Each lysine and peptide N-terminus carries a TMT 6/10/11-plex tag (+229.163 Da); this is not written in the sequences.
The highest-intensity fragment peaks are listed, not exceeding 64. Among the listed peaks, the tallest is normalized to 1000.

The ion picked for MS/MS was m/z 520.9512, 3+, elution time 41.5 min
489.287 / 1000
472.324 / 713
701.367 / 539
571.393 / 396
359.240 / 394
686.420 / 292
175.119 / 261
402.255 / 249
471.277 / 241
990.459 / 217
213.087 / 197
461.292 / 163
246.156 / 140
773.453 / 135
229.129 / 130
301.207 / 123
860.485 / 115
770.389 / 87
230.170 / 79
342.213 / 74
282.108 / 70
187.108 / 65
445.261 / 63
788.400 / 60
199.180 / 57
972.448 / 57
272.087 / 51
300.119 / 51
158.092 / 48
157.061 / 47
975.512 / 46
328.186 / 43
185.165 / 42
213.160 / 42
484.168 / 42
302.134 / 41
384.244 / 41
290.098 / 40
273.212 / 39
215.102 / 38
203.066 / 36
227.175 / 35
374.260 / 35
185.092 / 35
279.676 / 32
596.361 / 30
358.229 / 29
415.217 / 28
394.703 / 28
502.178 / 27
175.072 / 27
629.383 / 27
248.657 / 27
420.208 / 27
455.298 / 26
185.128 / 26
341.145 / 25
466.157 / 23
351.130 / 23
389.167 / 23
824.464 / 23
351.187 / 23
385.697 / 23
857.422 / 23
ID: ATSPDSSDVIIAR - 99%
Modifications: only the fixed ones; Chemical formula: C63[13C]4H114N17[15N]O24; Theoretical neutral mass: 1559.8358 Da; Mass error: -2.6 ppm; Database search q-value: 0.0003; Observed mass: 1559.832 Da; Order taken from the database: none
Peak annotations:
  157.06 internal-SS-H2O
  158.09 y(1)-NH3
  175.07 internal-SS
  175.12 y(1)
  185.09 internal-SP
  185.13 internal-IA
  185.17 internal-VI-CO
  187.11 internal-DV-CO
  199.18 internal-II-CO
  203.07 internal-DS
  213.09 internal-PD
  213.16 internal-VI
  215.10 internal-DV
  227.18 internal-II
  229.13 y(2)-NH3
  230.17 tag ion
  246.16 y(2)
  272.09 internal-DSS-H2O
  273.21 a(1)
  282.11 internal-SPD-H2O
  290.10 internal-DSS
  300.12 internal-SPD
  301.21 b(1)
  302.13 internal-SDV
  328.19 internal-DVI
  342.21 y(3)-NH3
  359.24 y(3)
  374.26 a(2)
  384.24 b(2)-H2O
  389.17 internal-SSDV
  402.26 b(2)
  415.22 internal-SDVI
  455.30 y(4)-NH3
  461.29 a(3)
  471.28 b(3)-H2O
  472.32 y(4)
  489.29 b(3)
  502.18 internal-PDSSD
  571.39 y(5)
  686.42 y(6)
  701.37 b(5)
  770.39 b(6)-H2O
  773.45 y(7)
  788.40 b(6)
  857.42 b(7)-H2O
  860.49 y(8)
  972.45 b(8)-H2O
  975.51 y(9)
  990.46 b(8)

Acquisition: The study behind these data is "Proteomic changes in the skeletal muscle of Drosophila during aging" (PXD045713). Derived from Drosophila melanogaster. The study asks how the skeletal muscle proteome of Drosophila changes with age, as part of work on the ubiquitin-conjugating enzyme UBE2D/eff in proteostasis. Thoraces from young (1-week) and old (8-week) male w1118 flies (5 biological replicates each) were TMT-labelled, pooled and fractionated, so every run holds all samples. Conditions of this sample: run type: fraction series; strain: w1118; material: thorax (skeletal muscle), male; mixed conditions: age 1 week and 8 weeks; fraction: 4. The peptides come from proteins digested with trypsin. The measurements used Orbitrap Fusion as the mass spectrometer and HCD for fragmentation.